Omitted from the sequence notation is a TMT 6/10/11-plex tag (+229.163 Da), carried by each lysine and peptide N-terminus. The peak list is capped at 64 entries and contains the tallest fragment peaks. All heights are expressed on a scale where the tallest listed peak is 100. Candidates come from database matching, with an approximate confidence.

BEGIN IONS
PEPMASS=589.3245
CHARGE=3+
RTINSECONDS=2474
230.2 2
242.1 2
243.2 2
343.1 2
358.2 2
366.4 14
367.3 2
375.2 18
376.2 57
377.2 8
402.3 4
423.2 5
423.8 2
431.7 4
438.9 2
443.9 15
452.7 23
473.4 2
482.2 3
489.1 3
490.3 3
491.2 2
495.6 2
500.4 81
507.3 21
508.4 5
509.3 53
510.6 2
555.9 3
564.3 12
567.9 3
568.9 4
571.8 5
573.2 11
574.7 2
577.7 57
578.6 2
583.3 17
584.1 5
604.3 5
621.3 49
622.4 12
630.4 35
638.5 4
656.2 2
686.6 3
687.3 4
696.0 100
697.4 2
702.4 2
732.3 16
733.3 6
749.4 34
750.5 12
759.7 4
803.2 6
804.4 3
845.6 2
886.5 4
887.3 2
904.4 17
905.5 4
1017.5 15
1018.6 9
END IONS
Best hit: ITPDM[Oxidation]TLQNMK (0.99)
Modifications: oxidation on M5; Monoisotopic mass: 1764.9520 Da; Error: -0.2 ppm; Bonds covered: 7 of 10
Marked peaks: y1-H2O 358.2 | y4(2+) 375.2 | y1 376.2 | y1+i 377.2 | b5(2+) 402.3 | y5(2+) 431.7 | b6-H2O(2+) 443.9 | b6(2+) 452.7 | y6(2+) 482.2 | b7-H2O(2+) 500.4 | y2 507.3 | y2+i 508.4 | b7(2+) 509.3 | y7(2+) 555.9 | b8-H2O(2+) 564.3 | b8(2+) 573.2 | p-H2O(3+) 583.3 | y3 621.3 | y3+i 622.4 | b9(2+) 630.4 | b10(2+) 696.0 | y4-NH3 732.3 | y4-NH3+i 733.3 | y4 749.4 | y4+i 750.5 | b5 803.2 | b5+i 804.4 | b6-H2O 886.5 | b6-H2O+i 887.3 | b6 904.4 | b6+i 905.5 | b7 1017.5 | b7+i 1018.6

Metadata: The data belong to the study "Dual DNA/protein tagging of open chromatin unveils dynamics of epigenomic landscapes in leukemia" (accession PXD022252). Taxon: Homo sapiens. Sample conditions: material: nuclear lysate; extract: streptavidin enrichment of biotin-tagged chromatin proteins. Protease used: trypsin. Mass spectrometer LTQ Orbitrap, fragmentation CID. Fragment masses are of low resolution, good to about 0.5 m/z.